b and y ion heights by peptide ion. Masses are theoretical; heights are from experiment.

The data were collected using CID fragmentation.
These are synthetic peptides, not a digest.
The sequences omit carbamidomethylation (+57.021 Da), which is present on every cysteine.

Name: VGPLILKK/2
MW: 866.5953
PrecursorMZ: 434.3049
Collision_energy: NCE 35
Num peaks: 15
147.11 40 y1
157.10 30 b2
254.15 10 b3
275.21 30 y2
356.26 999 y6++
367.23 30 b4
384.77 440 y7++
388.29 80 y3
480.32 60 b5
501.38 110 y4
593.40 70 b6
614.46 40 y5
711.51 140 y6
721.50 40 b7
768.53 110 y7

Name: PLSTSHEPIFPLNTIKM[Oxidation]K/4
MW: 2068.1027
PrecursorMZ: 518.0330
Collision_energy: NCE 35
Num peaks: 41
211.14 90 b2
294.15 20 y2
298.18 80 b3
312.16 90 b6++
318.69 20 y5++
375.71 30 y6++
376.68 340 b7++
407.57 10 y10+++
422.24 30 y3
425.21 30 b8++
432.25 10 y7++
480.78 200 y8++
481.75 80 b9++
482.94 30 y12+++
486.26 30 b5
528.63 20 y13+++
535.33 20 y4
554.32 180 y9++
555.28 170 b10++
557.64 20 y14+++
591.32 60 y15+++
592.66 10 b16+++
603.81 30 b11++
610.86 50 y10++
620.33 999 y16+++
623.31 100 b6
636.37 40 y5
641.67 20 b17+++
658.02 220 y17+++
659.38 929 y11++
660.35 230 b12++
717.37 20 b13++
723.90 60 y12++
750.42 70 y6
752.36 120 b7
767.90 10 b14++
835.95 10 y14++
960.55 50 y8
962.01 30 b17++
962.49 20 b9
1109.56 10 b10

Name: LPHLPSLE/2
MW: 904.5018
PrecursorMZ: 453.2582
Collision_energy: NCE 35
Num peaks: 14
148.06 360 y1
211.14 20 b2
261.14 160 y2
323.19 40 b6++
348.18 130 y3
379.73 120 b7++
396.72 80 y7++
445.23 559 y4
461.29 260 b4
558.31 110 y5
645.37 320 b6
695.37 20 y6
758.46 999 b7
792.43 50 y7